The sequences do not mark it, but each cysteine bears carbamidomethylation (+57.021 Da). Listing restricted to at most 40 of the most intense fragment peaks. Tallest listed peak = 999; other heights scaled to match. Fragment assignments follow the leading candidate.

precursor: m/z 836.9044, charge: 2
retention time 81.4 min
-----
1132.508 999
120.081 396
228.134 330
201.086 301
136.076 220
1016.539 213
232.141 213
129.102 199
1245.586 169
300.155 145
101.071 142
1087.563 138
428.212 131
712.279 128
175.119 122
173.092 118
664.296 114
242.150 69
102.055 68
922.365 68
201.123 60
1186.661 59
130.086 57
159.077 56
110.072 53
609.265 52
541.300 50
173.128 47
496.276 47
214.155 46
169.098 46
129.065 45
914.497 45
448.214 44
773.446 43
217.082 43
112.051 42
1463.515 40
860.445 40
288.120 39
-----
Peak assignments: {"y1 +R": 175.119, "y2 +G": 232.141, "y4 +TD": 448.214, "y6 +SE": 664.296, "y8 +EE": 922.365, "y10 +PL": 1132.508, "y11 +L": 1245.586, "b2 +AE": 201.086, "b3 +V": 300.155, "b4 +Q": 428.212, "b5 +L": 541.300, "a2": 173.092, "int(QL-28)": 214.155, "int(ES)": 217.082, "int(VQ)": 228.134, "int(QL)": 242.150, "imm. Q": 101.071, "imm. E": 102.055}
Call: AEVQLPLEESETDGR - 0.99
Modified residues: none; Monoisotopic mass: 1671.7952 Da; Error: -0.5 ppm; Explained intensity: 61%; Bonds covered: 9 of 14; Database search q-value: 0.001; Neutral mass: 1671.794 Da; Stretches of unproven order: A1-E2, P6-L7, S10-E11, T12-D13

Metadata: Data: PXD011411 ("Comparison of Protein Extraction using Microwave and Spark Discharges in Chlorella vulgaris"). Sample source (organism): Chlorella vulgaris. The study compares protein extraction from the green alga Chlorella vulgaris by classical microwave treatment and by a self-developed spark discharge (plasma), and looks at protein modifications to judge which method is gentler. Proteins were recovered from the supernatant and the pellet, processed either directly after treatment or after 2 h incubation on ice. Enzyme: trypsin. Data were collected with HCD fragmentation on Q Exactive.